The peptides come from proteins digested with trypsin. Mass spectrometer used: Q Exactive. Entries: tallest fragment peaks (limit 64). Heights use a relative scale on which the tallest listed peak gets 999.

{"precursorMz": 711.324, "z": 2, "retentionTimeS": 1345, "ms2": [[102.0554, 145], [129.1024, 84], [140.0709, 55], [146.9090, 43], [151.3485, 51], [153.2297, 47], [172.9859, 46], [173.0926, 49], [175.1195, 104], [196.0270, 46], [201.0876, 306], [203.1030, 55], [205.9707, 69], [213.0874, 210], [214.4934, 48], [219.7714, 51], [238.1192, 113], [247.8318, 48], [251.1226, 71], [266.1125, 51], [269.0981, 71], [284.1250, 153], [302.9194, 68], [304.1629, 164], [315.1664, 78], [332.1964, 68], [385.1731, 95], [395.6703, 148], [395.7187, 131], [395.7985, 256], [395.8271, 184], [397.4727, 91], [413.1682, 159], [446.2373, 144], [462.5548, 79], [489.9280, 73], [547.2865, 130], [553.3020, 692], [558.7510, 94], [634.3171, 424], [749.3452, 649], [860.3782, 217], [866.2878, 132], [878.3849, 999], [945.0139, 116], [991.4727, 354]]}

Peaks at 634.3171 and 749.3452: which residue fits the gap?
Peak-to-peak difference 115.0281; matches aspartate (D), residue mass 115.0269.

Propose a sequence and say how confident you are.
ETAEIEDSTNQGK (99%)

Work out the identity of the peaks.
878.3849 (y8), 749.3452 (y7), 634.3171 (y6), 991.4727 (y9), 201.0876 (int. AE), 860.3782 (y8-H2O), 213.0874 (b2-H2O), 413.1682 (b4-H2O), 284.1250 (b3-H2O), 102.0554 (a1), 446.2373 (y4), 547.2865 (y5), 129.1024 (y1-H2O), 315.1664 (y3-NH3), 332.1964 (y3), 203.1030 (a2), 173.0926 (int. TA)

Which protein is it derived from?
Pallilysin-related adhesin (FUT82_08340, A0AAE6IU58, Treponema phagedenis), residues 51 to 63 (not unique: other genes encoding it, 1).

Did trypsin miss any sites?
There are none.

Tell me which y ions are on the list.
y3, y4, y5, y6, y7, y8 and y9.

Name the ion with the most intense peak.
The annotation at m/z 878.3849 is y8, which stands for the last 8 residues (EDSTNQGK), charge 1+.